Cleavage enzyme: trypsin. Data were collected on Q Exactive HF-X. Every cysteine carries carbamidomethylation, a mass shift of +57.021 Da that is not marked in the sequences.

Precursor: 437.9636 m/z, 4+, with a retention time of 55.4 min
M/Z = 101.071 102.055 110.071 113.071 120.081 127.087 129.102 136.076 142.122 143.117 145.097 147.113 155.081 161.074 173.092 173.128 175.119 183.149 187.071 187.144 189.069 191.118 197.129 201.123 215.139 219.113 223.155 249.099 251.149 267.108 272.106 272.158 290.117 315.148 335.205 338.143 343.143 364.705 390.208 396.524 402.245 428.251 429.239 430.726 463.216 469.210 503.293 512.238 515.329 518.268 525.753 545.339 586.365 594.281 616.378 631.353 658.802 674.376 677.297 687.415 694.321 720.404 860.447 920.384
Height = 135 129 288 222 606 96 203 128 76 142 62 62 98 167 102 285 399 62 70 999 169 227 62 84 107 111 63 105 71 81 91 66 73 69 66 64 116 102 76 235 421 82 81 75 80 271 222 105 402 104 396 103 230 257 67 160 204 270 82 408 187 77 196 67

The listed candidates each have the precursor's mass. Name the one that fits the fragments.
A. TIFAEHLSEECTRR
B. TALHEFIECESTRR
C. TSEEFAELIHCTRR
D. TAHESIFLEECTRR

Pick A, TIFAEHLSEECTRR. Count of matched b and y ions: 10 for A, 4 for B, 1 for C and 2 for D.

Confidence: firm
Fragment assignments:
102.06 immonium E
110.07 immonium H
120.08 immonium F
175.12 y1
187.14 a2
197.13 b2-H2O
215.14 b2
338.14 internal AEH
396.52 y9+++
463.22 y11+++
469.21 y7++
512.24 y12+++
525.75 y8++
594.28 y9++
658.80 y10++
694.32 y11++
920.38 y7-NH3